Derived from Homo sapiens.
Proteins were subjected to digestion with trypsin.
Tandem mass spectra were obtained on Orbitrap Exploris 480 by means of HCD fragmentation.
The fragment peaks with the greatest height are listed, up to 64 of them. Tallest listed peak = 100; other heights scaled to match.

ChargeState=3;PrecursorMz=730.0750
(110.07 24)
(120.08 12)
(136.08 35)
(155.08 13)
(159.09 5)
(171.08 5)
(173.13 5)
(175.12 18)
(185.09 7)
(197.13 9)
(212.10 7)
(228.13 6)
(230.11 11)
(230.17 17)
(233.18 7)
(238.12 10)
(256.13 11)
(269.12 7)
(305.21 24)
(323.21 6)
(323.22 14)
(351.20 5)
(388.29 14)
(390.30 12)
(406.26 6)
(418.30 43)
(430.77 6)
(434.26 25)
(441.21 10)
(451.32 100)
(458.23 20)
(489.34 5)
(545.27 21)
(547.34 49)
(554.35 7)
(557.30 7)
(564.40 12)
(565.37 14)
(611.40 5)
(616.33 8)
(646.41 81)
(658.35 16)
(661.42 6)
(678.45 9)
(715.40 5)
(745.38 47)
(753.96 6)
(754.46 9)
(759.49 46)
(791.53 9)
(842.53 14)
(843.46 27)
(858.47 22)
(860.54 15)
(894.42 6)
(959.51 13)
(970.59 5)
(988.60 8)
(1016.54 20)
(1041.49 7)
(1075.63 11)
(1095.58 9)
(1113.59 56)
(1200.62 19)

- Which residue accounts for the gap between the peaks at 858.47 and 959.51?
  The distance between the peaks is 101.04, which fits the residue mass of threonine (T), 101.05.

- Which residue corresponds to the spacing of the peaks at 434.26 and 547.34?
  They sit 113.08 apart, and that matches leucine or isoleucine (L/I) (residue mass 113.08).

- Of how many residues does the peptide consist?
  Length: 18 residues.

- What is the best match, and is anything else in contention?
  {"(tmtpro)-EIVLTQSPGTLSLSPGER": "99%"}

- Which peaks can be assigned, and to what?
  155.08 internal PG; 175.12 y1; 185.09 internal SP; 212.10 internal TQ-H2O; 230.11 internal TQ; 238.12 internal PGT-H2O; 256.13 internal PGT; 305.21 cleaved tag; 406.26 a1; 434.26 b1; 441.21 y4-NH3; 458.23 y4; 545.27 y5; 547.34 b2; 557.30 y11 2+; 646.41 b3; 658.35 y6; 745.38 y7; 759.49 b4; 842.53 b5-H2O; 858.47 y8; 860.54 b5; 959.51 y9; 970.59 b6-H2O; 988.60 b6; 1016.54 y10; 1075.63 b7; 1095.58 y11-H2O; 1113.59 y11; 1200.62 y12

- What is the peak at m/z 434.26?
  The ion at m/z 434.26 is b1, corresponding to the first residue (E), charge 1+.

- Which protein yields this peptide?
  Immunoglobulin kappa variable 3-20 (IGKV3-20, P01619), residues 21 to 38.

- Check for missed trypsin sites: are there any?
  There are none.

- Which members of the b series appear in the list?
  b1, b2, b3, b4, b5, b6 and b7.